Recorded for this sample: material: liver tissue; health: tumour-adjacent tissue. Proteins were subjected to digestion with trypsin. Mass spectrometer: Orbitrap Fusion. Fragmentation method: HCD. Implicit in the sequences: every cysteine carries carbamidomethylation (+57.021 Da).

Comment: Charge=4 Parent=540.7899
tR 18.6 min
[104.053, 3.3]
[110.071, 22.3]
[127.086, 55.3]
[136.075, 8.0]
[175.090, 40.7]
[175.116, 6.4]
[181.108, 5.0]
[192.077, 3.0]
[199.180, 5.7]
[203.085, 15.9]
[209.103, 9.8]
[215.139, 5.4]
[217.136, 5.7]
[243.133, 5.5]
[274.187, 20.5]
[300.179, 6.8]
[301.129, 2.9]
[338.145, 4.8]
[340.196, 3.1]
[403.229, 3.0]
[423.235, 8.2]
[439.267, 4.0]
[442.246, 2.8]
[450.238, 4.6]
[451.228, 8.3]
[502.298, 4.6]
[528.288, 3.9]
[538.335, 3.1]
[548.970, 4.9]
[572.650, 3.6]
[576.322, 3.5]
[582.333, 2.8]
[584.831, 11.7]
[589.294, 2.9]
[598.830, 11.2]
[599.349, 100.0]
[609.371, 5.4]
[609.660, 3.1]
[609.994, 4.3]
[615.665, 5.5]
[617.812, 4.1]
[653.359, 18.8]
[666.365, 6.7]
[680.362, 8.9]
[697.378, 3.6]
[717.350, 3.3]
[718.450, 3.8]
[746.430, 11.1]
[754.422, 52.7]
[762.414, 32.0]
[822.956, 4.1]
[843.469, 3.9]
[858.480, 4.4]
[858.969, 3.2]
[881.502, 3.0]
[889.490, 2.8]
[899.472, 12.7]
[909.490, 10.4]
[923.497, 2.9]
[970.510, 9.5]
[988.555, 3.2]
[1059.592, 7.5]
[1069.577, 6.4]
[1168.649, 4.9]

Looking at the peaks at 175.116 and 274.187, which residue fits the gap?
Between the peaks lies a gap of 99.071, matching valine (V), for which the residue mass is 99.068.

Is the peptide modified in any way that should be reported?
Yes. Modification entry: a diglycine remnant of ubiquitin on K8.

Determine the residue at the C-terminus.
R = arginine.

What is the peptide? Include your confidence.
* AMLEAHPK[GG]VVAHYPVEVR (0.99)

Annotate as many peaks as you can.
104.053 immonium M, 110.071 immonium H, 136.075 immonium Y, 175.090 a2, 175.116 y1, 181.108 int AH-CO, 203.085 b2, 209.103 int AH, 215.139 int LE-CO, 243.133 int LE, 274.187 y2, 300.179 y5++, 301.129 int HY, 338.145 int EAH, 340.196 int PK[GG], 403.229 y3, 439.267 int PK[GG]V, 450.238 y7++, 451.228 int LEAH, 502.298 y4, 538.335 int PK[GG]VV, 548.970 y13+++, 572.650 y14+++, 576.322 int HPK[GG]V, 584.831 y10++, 599.349 y5, 609.371 int PK[GG]VVA, 615.665 y15+++, 653.359 y16+++, 697.378 y11-NH3++, 746.430 int PK[GG]VVAH, 754.422 y12++, 762.414 y6, 822.956 y13++, 899.472 y7, 970.510 y8, 1069.577 y9, 1168.649 y10